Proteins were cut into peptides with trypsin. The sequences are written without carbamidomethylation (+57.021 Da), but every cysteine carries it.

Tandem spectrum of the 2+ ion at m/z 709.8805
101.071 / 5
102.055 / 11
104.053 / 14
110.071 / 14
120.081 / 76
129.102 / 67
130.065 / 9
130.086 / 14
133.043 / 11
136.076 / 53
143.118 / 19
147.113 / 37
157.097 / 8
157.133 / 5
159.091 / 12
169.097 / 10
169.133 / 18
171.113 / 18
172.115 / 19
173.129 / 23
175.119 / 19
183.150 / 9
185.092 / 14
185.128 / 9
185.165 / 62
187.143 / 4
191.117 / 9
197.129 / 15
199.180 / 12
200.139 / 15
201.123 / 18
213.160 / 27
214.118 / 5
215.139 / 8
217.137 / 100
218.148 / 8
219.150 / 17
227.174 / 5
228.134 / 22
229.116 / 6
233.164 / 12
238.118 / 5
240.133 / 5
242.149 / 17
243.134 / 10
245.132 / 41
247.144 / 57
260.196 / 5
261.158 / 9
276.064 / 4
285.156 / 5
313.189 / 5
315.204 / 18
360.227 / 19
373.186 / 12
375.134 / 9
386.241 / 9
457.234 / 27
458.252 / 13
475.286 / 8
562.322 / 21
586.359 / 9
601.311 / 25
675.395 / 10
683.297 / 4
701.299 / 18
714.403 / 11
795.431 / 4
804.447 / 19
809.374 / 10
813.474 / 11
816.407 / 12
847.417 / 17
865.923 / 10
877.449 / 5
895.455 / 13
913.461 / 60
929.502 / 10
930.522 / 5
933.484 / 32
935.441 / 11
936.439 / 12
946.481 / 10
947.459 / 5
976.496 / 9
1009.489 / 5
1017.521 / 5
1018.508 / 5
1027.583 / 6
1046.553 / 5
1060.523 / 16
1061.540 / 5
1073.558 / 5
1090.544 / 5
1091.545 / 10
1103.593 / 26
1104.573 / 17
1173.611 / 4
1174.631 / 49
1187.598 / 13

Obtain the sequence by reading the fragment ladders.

The precursor m/z of 709.8805 at charge 2+ translates to a neutral mass of 1417.746 Da.

Starting from water plus a proton (19.018), the y series reads from the C-terminus:
y1 147.113: +128.095 = K
y2 260.196: +113.083 = L/I
y(n) 475.286: +215.090 = perhaps N + T, or Q + S (order unknown)
y(n) 562.322: +87.036 = S
y(n) 675.395: +113.073 = L/I
y(n) 804.447: +129.052 = E
y(n) 933.484: +129.037 = E
y(n) 1103.593: +170.109 = perhaps A + V, or G + L/I (order unknown)
y(n) 1174.631: +71.038 = A
End of the y ladder to MH+: 244.12 = perhaps F + P, or L/I + M (order unknown)

b series | from N-terminus | start H+ (1.007):
b2 245.132: +244.125 = perhaps F + P, or L/I + M (order unknown)
b(n) 373.186: +128.054 = perhaps Q, or A + G (order unknown)

Across the two ladders, b 373.186 to the complement of y 1103.593: 57.02 = G
Across the two ladders, b 373.186 to the complement of y 933.484: 113.09 = L/I

Combined: (244.125 Da)AGLEELS(215.090 Da)LK. These steps give only the mass of each gap. I and L are not distinguished.

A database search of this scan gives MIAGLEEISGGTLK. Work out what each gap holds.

MI weighs 244.125, for the gap of 244.125.
GGT weighs 215.091, for the gap of 215.090.
Peptide mass: 1417.749 Da (calculated).

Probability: 99%
Peak annotations:
102.055	Imm-E
104.053	Imm-M
129.102	y1-H2O+
130.086	y1-NH3+
147.113	y1+
217.137	a2+
242.149	IAG internal
245.132	b2+
260.196	y2+
373.186	b4+
475.286	y5+
562.322	y6+
675.395	y7+
804.447	y8+
933.484	y9+
1103.593	y11+
1174.631	y12+